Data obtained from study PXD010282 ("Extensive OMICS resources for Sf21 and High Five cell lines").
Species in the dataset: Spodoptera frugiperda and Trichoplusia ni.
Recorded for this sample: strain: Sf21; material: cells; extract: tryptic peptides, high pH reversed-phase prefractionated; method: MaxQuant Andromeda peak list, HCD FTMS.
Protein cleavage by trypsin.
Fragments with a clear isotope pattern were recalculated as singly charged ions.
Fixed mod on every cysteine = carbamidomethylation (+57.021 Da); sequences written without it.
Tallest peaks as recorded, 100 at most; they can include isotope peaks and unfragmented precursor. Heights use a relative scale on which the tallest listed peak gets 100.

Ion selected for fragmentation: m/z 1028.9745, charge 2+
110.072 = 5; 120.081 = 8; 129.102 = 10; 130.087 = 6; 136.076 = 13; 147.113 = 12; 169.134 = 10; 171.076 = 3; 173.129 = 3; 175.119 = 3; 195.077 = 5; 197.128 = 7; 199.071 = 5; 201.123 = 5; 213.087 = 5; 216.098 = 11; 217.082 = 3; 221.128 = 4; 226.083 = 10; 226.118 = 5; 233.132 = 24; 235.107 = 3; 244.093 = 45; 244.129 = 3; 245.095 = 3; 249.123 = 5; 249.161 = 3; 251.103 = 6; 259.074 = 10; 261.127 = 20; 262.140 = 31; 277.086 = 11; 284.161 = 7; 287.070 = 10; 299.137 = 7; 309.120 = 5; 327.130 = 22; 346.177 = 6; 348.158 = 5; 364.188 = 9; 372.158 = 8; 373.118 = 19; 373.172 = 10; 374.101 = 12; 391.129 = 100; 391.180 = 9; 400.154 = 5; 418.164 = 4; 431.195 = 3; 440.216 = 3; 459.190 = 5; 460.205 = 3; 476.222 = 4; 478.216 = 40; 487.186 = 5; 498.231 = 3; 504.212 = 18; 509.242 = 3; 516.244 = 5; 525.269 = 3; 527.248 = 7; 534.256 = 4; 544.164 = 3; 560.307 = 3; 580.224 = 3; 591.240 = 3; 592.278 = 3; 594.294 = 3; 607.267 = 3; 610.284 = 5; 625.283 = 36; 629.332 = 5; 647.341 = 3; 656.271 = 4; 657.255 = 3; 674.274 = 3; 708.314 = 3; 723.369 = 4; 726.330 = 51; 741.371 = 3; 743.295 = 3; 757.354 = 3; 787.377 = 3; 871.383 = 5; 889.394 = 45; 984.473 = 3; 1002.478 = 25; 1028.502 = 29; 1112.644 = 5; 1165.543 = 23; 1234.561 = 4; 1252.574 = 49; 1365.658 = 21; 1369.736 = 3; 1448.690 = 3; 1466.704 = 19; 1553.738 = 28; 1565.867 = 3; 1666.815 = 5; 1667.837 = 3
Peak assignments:
ion	m/z
y1 +K	147.113
y2 +D	262.140
y3 +E	391.180
y4 +S	478.216
y5 +F	625.283
y6 +T	726.330
y7 +Y	889.394
y8 +L	1002.478
y9 +Y	1165.543
y10 +S	1252.574
y11 +L	1365.658
y12 +T	1466.704
y13 +S	1553.738
y14 +L	1666.815
b2 +NE	244.093
b3 +M[Oxidation]	391.129
b4 +L	504.212
b5 +S	591.240
y1-H2O	129.102
y1-NH3	130.087
y2-H2O	244.129
y3-H2O	373.172
y4-H2O	460.205
y5-H2O	607.267
y6-H2O	708.314
y7-H2O	871.383
y8-H2O	984.473
y10-H2O	1234.561
y12-H2O	1448.690
b2-H2O	226.083
b3-CH4SO	327.130
b3-H2O	373.118
b3-NH3	374.101
b4-CH4SO	440.216
b4-NH3	487.186
b5-CH4SO	527.248
a2	216.098
int(LS-CO)	173.129
int(SE-H2O)	199.071
int(LS)	201.123
int(SE)	217.082
int(TF-CO)	221.128
int(M[Oxidation]L-CO)	233.132
int(FS)	235.107
int(TF)	249.123
int(SY)	251.103
int(EM[Oxidation]-H2O)	259.074
int(M[Oxidation]L)	261.127
int(EM[Oxidation])	277.086
int(LSY-H2O)	346.177
int(M[Oxidation]LS)	348.158
int(LSY)	364.188
int(LYTF)	525.269
Imm-F	120.081
Imm-Y	136.076
b2 isotope	245.095
Match: NEM[Oxidation]LSTLSYLYTFSEDK
Probability correct: 99%
Modified residues: oxidation on M3
Calculated mass: 2055.9347 Da
Share of listed intensity explained: 80%
Backbone bonds with an ion: 15 of 16
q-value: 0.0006
Source protein: SFRICE_021592 (SFRICE_021592, A0A2H1VEV3)
Residues: 285-301
Taxon: Spodoptera frugiperda